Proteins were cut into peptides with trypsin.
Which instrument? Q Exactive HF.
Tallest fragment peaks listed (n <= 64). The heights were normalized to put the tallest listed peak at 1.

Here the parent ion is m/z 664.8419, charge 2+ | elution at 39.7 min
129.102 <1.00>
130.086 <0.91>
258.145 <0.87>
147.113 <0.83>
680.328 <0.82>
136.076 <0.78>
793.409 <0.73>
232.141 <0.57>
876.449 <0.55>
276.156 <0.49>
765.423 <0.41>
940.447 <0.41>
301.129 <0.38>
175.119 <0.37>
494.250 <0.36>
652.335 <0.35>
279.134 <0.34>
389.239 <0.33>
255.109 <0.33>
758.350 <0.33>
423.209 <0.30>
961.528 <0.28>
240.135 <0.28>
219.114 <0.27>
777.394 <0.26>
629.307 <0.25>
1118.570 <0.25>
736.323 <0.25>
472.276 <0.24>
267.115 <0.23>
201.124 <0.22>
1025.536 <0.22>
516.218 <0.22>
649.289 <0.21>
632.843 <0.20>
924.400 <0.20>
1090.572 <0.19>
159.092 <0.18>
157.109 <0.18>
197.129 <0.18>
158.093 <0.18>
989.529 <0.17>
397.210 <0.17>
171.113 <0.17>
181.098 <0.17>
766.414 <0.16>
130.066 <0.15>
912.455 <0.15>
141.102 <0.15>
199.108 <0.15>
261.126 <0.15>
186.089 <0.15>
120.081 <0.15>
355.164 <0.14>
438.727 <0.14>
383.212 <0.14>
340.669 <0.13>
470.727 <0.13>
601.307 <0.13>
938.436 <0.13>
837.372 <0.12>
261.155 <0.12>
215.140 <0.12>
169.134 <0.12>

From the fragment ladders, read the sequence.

The 2+ precursor ion, m/z 664.8419, has neutral mass 1327.669 Da.

The y series goes from the C-terminus, and its starting value is water plus a proton (19.018):
y1 147.113: +128.095 = K
y2 276.156: +129.043 = E
y3 389.239: +113.083 = L/I
Last y -> MH+ (whole peptide): 939.44 = residues not identified by this step

b series from the N-terminal end, starting value H+ (1.007):
b? 423.209: +422.202 = residues not identified by this step
b? 494.250: +71.041 = A
b? 680.328: +186.078 = W
b? 793.409: +113.081 = L/I
b? 940.447: +147.038 = M(+15.99)
End of the b ladder to MH+ - H2O: 370.22 = residues not identified by this step

Partial sequence: <422.202>AWLM(+15.99)LEK. Mass does not tell L from I, so L stands for either.

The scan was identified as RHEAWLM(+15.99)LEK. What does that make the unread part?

Gap 422.202 -> RHE (422.203)
Total: 1327.671 Da calculated, 1327.669 Da from the precursor.

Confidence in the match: 0.99
Annotated peaks: 129.10 y1-H2O, 130.09 y1-NH3, 258.15 y2-H2O, 147.11 y1, 680.33 b5, 793.41 b6, 876.45 b7-CH4SO, 276.16 y2, 940.45 b7, 494.25 b4, 652.34 a5, 389.24 y3, 423.21 b3, 1118.57 b9-CH4SO, 472.28 y4-CH4SO, 632.84 prec-CH4SO²⁺, 159.09 Imm-W, 989.53 b8-CH4SO, 397.21 b6²⁺, 912.46 a7, 340.67 b5²⁺, 470.73 b7²⁺
Probably mixed in: HYTNIEPTLSTSGGTSDGR (3+, m/z 664.98): 175.12 y1, 232.14 y2, 301.13 b2, 516.22 b4, 629.31 b5, 649.29 y7, 736.32 y8, 758.35 b6, 837.37 y9, 924.40 y10